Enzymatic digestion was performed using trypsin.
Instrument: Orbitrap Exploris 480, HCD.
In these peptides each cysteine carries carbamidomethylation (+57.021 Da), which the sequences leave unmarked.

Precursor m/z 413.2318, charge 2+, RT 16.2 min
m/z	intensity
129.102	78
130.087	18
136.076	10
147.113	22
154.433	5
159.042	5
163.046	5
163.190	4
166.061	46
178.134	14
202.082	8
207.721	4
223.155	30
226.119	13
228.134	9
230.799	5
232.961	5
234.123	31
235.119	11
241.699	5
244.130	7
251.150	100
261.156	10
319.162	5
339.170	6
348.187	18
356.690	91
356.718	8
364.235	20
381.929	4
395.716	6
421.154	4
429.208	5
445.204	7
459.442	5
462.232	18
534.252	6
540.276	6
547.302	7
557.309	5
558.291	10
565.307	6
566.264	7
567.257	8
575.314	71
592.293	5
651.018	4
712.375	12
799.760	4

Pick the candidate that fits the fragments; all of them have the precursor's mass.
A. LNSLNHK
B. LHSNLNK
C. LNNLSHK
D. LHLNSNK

Best fit: D

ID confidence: very strong
Assigned peaks: {"129.102": "y1-H2O", "130.087": "y1-NH3", "147.113": "y1", "202.082": "int. NS", "223.155": "a2", "228.134": "int. LN", "244.130": "y2-NH3", "251.150": "b2", "261.156": "y2", "348.187": "y3", "356.690": "y6 2+", "364.235": "b3", "429.208": "int. LNSN", "445.204": "y4-NH3", "462.232": "y4", "547.302": "b5-H2O", "557.309": "y5-H2O", "558.291": "y5-NH3", "565.307": "b5", "575.314": "y5", "712.375": "y6"}